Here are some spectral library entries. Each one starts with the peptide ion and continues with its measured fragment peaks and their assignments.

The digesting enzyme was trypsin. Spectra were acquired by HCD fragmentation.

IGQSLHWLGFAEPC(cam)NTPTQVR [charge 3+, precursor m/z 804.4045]
159.091 (Intensität 17) imm W
175.119 (Intensität 67) y1
178.317 (Intensität 77)
186.087 (Intensität 26) internal-GQ
201.087 (Intensität 53) internal-AE
205.097 (Intensität 21) internal-GF
216.098 (Intensität 20) internal-QS
230.096 (Intensität 80) internal-PC(cam)-CO
258.091 (Intensität 129) internal-PC(cam)
274.187 (Intensität 29) y2
275.081 (Intensität 20) internal-C(cam)N
276.134 (Intensität 25) internal-GFA
281.124 (Intensität 17)
299.171 (Intensität 18) b3
300.677 (Intensität 26) y5²⁺
327.166 (Intensität 21) internal-PTQ
349.118 (Intensität 40)
369.122 (Intensität 19)
372.134 (Intensität 70) internal-PC(cam)N
376.128 (Intensität 18) internal-C(cam)NT
385.256 (Intensität 24)
402.246 (Intensität 25) y3
430.174 (Intensität 16)
454.261 (Intensität 20)
455.171 (Intensität 20)
473.181 (Intensität 66) internal-PC(cam)NT
473.272 (Intensität 89)
479.232 (Intensität 16) y8-H2O²⁺
488.238 (Intensität 27) y8²⁺
496.769 (Intensität 19) b9²⁺
503.293 (Intensität 31) y4
524.262 (Intensität 17) internal-SLHW
527.759 (Intensität 72) y9-H2O²⁺
528.254 (Intensität 81) y9-NH3²⁺
536.764 (Intensität 575) y9²⁺
545.286 (Intensität 30)
549.279 (Intensität 22)
556.306 (Intensität 78)
570.304 (Intensität 18) b10²⁺
583.319 (Intensität 34) y5-NH3
584.213 (Intensität 26)
600.346 (Intensität 538) y5
604.311 (Intensität 18)
605.315 (Intensität 19)
608.351 (Intensität 28) a6
636.346 (Intensität 103) b6
644.356 (Intensität 17)
692.373 (Intensität 25)
693.376 (Intensität 29)
701.394 (Intensität 153) y6
709.341 (Intensität 26)
783.401 (Intensität 19)
794.431 (Intensität 56) a7
796.392 (Intensität 18)
797.427 (Intensität 44) y7-H2O
798.413 (Intensität 50)
807.400 (Intensität 16)
808.403 (Intensität 19)
815.437 (Intensität 340) y7
822.426 (Intensität 182) b7
841.399 (Intensität 38)
878.437 (Intensität 49)
879.441 (Intensität 80)
904.506 (Intensität 30)
907.515 (Intensität 29) a8
912.473 (Intensität 20)
935.509 (Intensität 190) b8
957.458 (Intensität 21) y8-H2O
958.445 (Intensität 37) y8-NH3
975.467 (Intensität 208) y8
978.495 (Intensität 38)
991.520 (Intensität 26)
992.529 (Intensität 224) b9
1019.535 (Intensität 47)
1026.515 (Intensität 55)
1028.497 (Intensität 22)
1041.518 (Intensität 25)
1054.509 (Intensität 53) y9-H2O
1055.496 (Intensität 108) y9-NH3
1072.520 (Intensität 999) y9
1090.571 (Intensität 61)
1097.552 (Intensität 48)
1111.604 (Intensität 43) a10
1122.576 (Intensität 16) b10-NH3
1139.599 (Intensität 184) b10
1148.602 (Intensität 26)
1161.607 (Intensität 101)
1178.602 (Intensität 48)
1183.551 (Intensität 29) y10-H2O
1201.562 (Intensität 64) y10
1210.636 (Intensität 213) b11
1226.594 (Intensität 37)
1234.630 (Intensität 17)
1235.635 (Intensität 44)
1260.675 (Intensität 42)
1272.600 (Intensität 38) y11
1307.650 (Intensität 23)
1311.682 (Intensität 41) a12
1339.678 (Intensität 407) b12
1363.690 (Intensität 23)
Probability: 99%

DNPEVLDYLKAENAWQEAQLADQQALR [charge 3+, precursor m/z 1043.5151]
159.091 (Intensität 233) imm W
175.118 (Intensität 217) y1
178.313 (Intensität 100)
178.320 (Intensität 617)
199.107 (Intensität 40) internal-PE-CO
200.102 (Intensität 57) internal-AQ
227.102 (Intensität 234) internal-PE
230.076 (Intensität 118) b2
247.143 (Intensität 41)
258.108 (Intensität 68) internal-QE
288.202 (Intensität 108) y2
311.134 (Intensität 55) internal-QEA-H2O
315.144 (Intensität 82) internal-WQ
326.170 (Intensität 260) internal-PEV
327.129 (Intensität 53) b3
329.145 (Intensität 84) internal-QEA
359.239 (Intensität 124) y3
392.180 (Intensität 50) internal-LDY
428.177 (Intensität 44) a4
439.145 (Intensität 139) b4-NH3
444.187 (Intensität 45) internal-WQE
456.172 (Intensität 291) b4
487.298 (Intensität 111) y4
512.779 (Intensität 40) y9-H2O²⁺
514.261 (Intensität 61)
527.245 (Intensität 64) a5
538.213 (Intensität 63) b5-NH3
554.281 (Intensität 129) internal-PEVLD
555.240 (Intensität 210) b5
569.329 (Intensität 58)
598.331 (Intensität 58) y5-NH3
615.356 (Intensität 361) y5
629.263 (Intensität 40)
668.326 (Intensität 67) b6
672.848 (Intensität 51)
677.347 (Intensität 44) y12-NH3²⁺
700.339 (Intensität 80)
730.383 (Intensität 547) y6
779.427 (Intensität 57)
783.349 (Intensität 53) b7
790.407 (Intensität 40)
801.420 (Intensität 999) y7
828.400 (Intensität 78)
829.916 (Intensität 44)
830.426 (Intensität 63)
894.438 (Intensität 54)
914.504 (Intensität 761) y8
931.241 (Intensität 44)
944.451 (Intensität 63)
946.414 (Intensität 110) b8
957.443 (Intensität 39)
999.567 (Intensität 46)
1008.472 (Intensität 58) b17²⁺
1011.581 (Intensität 66)
1018.519 (Intensität 60)
1024.547 (Intensität 82) y9-H2O
1025.538 (Intensität 171) y9-NH3
1036.021 (Intensität 98)
1059.499 (Intensität 106) b9
1096.571 (Intensität 71) y10-NH3
1104.542 (Intensität 44)
1113.599 (Intensität 485) y10
1157.556 (Intensität 58)
1165.067 (Intensität 66)
1174.095 (Intensität 61)
1224.627 (Intensität 44) y11-H2O
1231.110 (Intensität 49) y21²⁺
1231.607 (Intensität 82) y21²⁺+i
1234.591 (Intensität 46)
1242.641 (Intensität 550) y11
1258.626 (Intensität 44) b11
1270.622 (Intensität 50)
1273.643 (Intensität 42)
1279.643 (Intensität 53)
1287.647 (Intensität 128) y22²⁺
1294.580 (Intensität 39)
1332.655 (Intensität 40)
1333.660 (Intensität 58)
1337.687 (Intensität 40)
1338.192 (Intensität 76)
1343.682 (Intensität 40)
1344.686 (Intensität 75)
1353.676 (Intensität 64) y12-NH3
1354.680 (Intensität 65) y12-NH3+i
1370.700 (Intensität 321) y12
1387.674 (Intensität 87) b12
1416.138 (Intensität 49)
1430.758 (Intensität 49)
1451.237 (Intensität 47)
1502.704 (Intensität 41)
1529.752 (Intensität 47)
1555.727 (Intensität 70) b14-NH3
1556.771 (Intensität 121) y13
1572.749 (Intensität 84) b14
1573.753 (Intensität 89) b14+i
1660.799 (Intensität 41)
1742.834 (Intensität 40)
1758.829 (Intensität 89) b15
1870.899 (Intensität 44) y16
1942.920 (Intensität 39)
Probability: 99%

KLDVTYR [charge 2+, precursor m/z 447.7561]
101.107 (Intensität 63) a1
102.055 (Intensität 11)
102.091 (Intensität 22)
110.071 (Intensität 145)
115.086 (Intensität 24)
120.081 (Intensität 223)
129.102 (Intensität 621)
130.086 (Intensität 36)
136.076 (Intensität 64) imm Y
147.113 (Intensität 60)
148.506 (Intensität 11)
149.023 (Intensität 92)
149.045 (Intensität 27)
157.061 (Intensität 11)
158.092 (Intensität 28) y1-NH3
159.091 (Intensität 19)
167.034 (Intensität 18)
167.055 (Intensität 55)
169.052 (Intensität 21)
172.108 (Intensität 16)
175.119 (Intensität 136) y1
176.107 (Intensität 72)
178.314 (Intensität 22)
178.321 (Intensität 45)
197.128 (Intensität 12)
197.165 (Intensität 118)
199.107 (Intensität 10)
201.123 (Intensität 24) internal-VT
203.066 (Intensität 12)
204.134 (Intensität 20)
214.191 (Intensität 25) a2
221.128 (Intensität 71)
223.063 (Intensität 25)
224.175 (Intensität 49) b2-H2O
225.043 (Intensität 20)
225.159 (Intensität 42) b2-NH3
226.042 (Intensität 10)
227.040 (Intensität 12)
237.123 (Intensität 13) internal-TY-CO
241.119 (Intensität 15)
242.186 (Intensität 41) b2
244.093 (Intensität 25)
245.124 (Intensität 19)
249.123 (Intensität 57)
258.124 (Intensität 13)
260.087 (Intensität 14)
262.151 (Intensität 352)
265.118 (Intensität 21) internal-TY
276.170 (Intensität 16)
298.139 (Intensität 12) internal-DVT-H2O
301.129 (Intensität 19)
305.181 (Intensität 76)
316.150 (Intensität 15) internal-DVT
321.155 (Intensität 56) y2-NH3
333.192 (Intensität 26)
338.182 (Intensität 27) y2
339.202 (Intensität 15) b3-H2O
340.186 (Intensität 26) b3-NH3
341.017 (Intensität 15)
343.016 (Intensität 29)
344.994 (Intensität 17)
354.155 (Intensität 16)
357.213 (Intensität 31) b3
359.028 (Intensität 104)
361.025 (Intensität 333)
388.163 (Intensität 10)
404.229 (Intensität 48)
404.250 (Intensität 21)
422.203 (Intensität 56) y3-NH3
428.286 (Intensität 13)
429.234 (Intensität 12) internal-LDVT
430.206 (Intensität 11)
430.729 (Intensität 13)
431.087 (Intensität 15)
432.255 (Intensität 19)
439.227 (Intensität 59) y3
439.243 (Intensität 81) precursor-NH3²⁺
457.276 (Intensität 13)
459.851 (Intensität 13)
478.205 (Intensität 13)
494.270 (Intensität 13)
509.226 (Intensität 11)
521.273 (Intensität 23) y4-NH3
532.308 (Intensität 51)
538.297 (Intensität 375) y4
603.310 (Intensität 13)
609.297 (Intensität 14)
612.319 (Intensität 12)
618.319 (Intensität 86)
629.324 (Intensität 15)
635.313 (Intensität 16) y5-H2O
636.298 (Intensität 26) y5-NH3
647.335 (Intensität 103)
653.324 (Intensität 999) y5
722.384 (Intensität 13)
747.361 (Intensität 20)
748.384 (Intensität 68)
766.408 (Intensität 834) y6
776.392 (Intensität 82)
Probability: 99%